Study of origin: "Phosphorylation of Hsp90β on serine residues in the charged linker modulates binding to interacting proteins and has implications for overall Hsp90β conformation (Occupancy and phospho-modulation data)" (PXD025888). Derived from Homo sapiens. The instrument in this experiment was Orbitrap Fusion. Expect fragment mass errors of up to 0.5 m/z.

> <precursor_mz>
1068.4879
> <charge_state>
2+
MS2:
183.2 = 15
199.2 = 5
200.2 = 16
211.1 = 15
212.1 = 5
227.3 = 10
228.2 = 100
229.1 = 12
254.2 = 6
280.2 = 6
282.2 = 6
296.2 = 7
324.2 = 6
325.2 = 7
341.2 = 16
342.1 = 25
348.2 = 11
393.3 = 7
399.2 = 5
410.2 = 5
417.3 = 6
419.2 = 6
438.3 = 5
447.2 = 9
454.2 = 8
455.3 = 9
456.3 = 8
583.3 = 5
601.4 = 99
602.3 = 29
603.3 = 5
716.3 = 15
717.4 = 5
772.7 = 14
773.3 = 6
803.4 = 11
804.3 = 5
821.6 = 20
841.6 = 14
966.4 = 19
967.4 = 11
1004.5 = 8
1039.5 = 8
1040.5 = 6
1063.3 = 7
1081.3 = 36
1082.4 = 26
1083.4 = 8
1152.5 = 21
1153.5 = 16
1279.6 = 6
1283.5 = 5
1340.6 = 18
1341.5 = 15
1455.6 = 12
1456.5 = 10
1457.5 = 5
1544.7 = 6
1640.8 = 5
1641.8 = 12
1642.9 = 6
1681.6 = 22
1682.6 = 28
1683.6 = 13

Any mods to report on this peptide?
Yes, the peptide carries a heavy SILAC label on K19.

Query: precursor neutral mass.
By the relation M = (m/z − 1.00728) × 2, M is 2134.961 Da.

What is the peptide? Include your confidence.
{"LNINPEDGMADYSDPSYVK(+8)": "99%"}

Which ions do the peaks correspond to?
228.2 b2, 601.4 y5, 1081.3 y9, 602.3 y5 M+1, 1682.6 y15 M+1, 1082.4 y9 M+1, 1681.6 y15, 1152.5 y10, 966.4 y8, 1340.6 y12, 200.2 a2, 341.2 b3, 211.1 b2-NH3, 716.3 y6, 1341.5 y12 M+1, 841.6 y15++, 1455.6 y13, 803.4 y7, 1456.5 y13 M+1, 455.3 b4, 1063.3 y9-H2O, 417.3 y3, 254.2 y2, 324.2 b3-NH3, 438.3 b4-NH3, 804.3 y7 M+1, 399.2 y3-H2O, 583.3 y5-H2O, 717.4 y6 M+1, 1283.5 y11

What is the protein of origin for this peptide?
Cell division cycle 5-like protein (CDC5L, Q99459), residues 448 to 466.